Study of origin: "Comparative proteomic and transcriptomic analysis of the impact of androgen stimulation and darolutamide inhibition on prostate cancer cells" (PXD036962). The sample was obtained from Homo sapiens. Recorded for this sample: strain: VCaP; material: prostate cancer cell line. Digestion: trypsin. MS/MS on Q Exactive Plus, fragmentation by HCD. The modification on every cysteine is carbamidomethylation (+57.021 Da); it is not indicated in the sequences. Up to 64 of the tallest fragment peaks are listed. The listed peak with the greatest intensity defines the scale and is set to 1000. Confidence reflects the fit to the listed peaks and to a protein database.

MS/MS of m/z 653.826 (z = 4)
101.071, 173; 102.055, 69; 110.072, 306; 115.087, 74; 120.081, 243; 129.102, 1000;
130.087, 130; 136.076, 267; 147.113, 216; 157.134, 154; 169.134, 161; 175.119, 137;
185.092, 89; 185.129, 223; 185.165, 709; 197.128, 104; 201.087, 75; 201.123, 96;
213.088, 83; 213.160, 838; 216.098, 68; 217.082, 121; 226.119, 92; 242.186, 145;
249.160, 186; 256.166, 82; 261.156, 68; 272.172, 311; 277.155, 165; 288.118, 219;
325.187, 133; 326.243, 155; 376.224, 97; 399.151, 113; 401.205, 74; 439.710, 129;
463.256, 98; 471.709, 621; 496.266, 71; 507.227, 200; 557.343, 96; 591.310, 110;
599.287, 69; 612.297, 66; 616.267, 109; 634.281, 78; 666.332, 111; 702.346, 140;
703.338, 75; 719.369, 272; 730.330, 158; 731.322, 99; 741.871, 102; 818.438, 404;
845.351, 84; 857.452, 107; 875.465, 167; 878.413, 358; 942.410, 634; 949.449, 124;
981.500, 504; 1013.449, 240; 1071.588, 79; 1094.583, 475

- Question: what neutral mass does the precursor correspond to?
  2611.275 Da, which is the difference m/z − 1.00728 multiplied by 4.

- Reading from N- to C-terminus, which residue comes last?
  R, arginine.

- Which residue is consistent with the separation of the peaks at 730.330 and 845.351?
  Gap 115.021: aspartate (D), residue mass 115.027.

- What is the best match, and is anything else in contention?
  LKPSASFGSPVQSEALAPDSM[+15.9949]SHPR [99%]

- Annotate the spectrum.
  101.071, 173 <imm. Q>; 102.055, 69 <imm. E>; 110.072, 306 <imm. H>; 115.087, 74 <unknown>; 120.081, 243 <imm. F>; 129.102, 1000 <unknown>;
130.087, 130 <unknown>; 136.076, 267 <unknown>; 147.113, 216 <unknown>; 157.134, 154 <unknown>; 169.134, 161 <unknown>; 175.119, 137 <y(1)>;
185.092, 89 <unknown>; 185.129, 223 <unknown>; 185.165, 709 <unknown>; 197.128, 104 <unknown>; 201.087, 75 <unknown>; 201.123, 96 <unknown>;
213.088, 83 <unknown>; 213.160, 838 <unknown>; 216.098, 68 <unknown>; 217.082, 121 <unknown>; 226.119, 92 <unknown>; 242.186, 145 <b(2)>;
249.160, 186 <b(5)++>; 256.166, 82 <internal-ALA>; 261.156, 68 <unknown>; 272.172, 311 <y(2)>; 277.155, 165 <unknown>; 288.118, 219 <internal-SEA>;
325.187, 133 <internal-PVQ>; 326.243, 155 <unknown>; 376.224, 97 <unknown>; 399.151, 113 <unknown>; 401.205, 74 <internal-SEAL>; 439.710, 129 <y(8)-CH4SO++>;
463.256, 98 <unknown>; 471.709, 621 <y(8)++>; 496.266, 71 <y(4)>; 507.227, 200 <y(9)++>; 557.343, 96 <unknown>; 591.310, 110 <unknown>;
599.287, 69 <y(11)++>; 612.297, 66 <internal-PVQSEA>; 616.267, 109 <unknown>; 634.281, 78 <unknown>; 666.332, 111 <y(6)-CH4SO>; 702.346, 140 <unknown>;
703.338, 75 <unknown>; 719.369, 272 <unknown>; 730.330, 158 <y(6)>; 731.322, 99 <unknown>; 741.871, 102 <unknown>; 818.438, 404 <unknown>;
845.351, 84 <y(7)>; 857.452, 107 <b(9)-H2O>; 875.465, 167 <b(9)>; 878.413, 358 <y(8)-CH4SO>; 942.410, 634 <y(8)>; 949.449, 124 <y(9)-CH4SO>;
981.500, 504 <unknown>; 1013.449, 240 <y(9)>; 1071.588, 79 <b(11)>; 1094.583, 475 <unknown>
Apparently also in the isolation window: IVIYVQQTTNK [z=2] - 147.11: y(1) | 213.16: b(2) | 261.16: y(2) | 326.24: b(3) | 591.31: y(5) | 719.37: y(6) | 818.44: y(7) | 981.50: y(8) | 1094.58: y(9)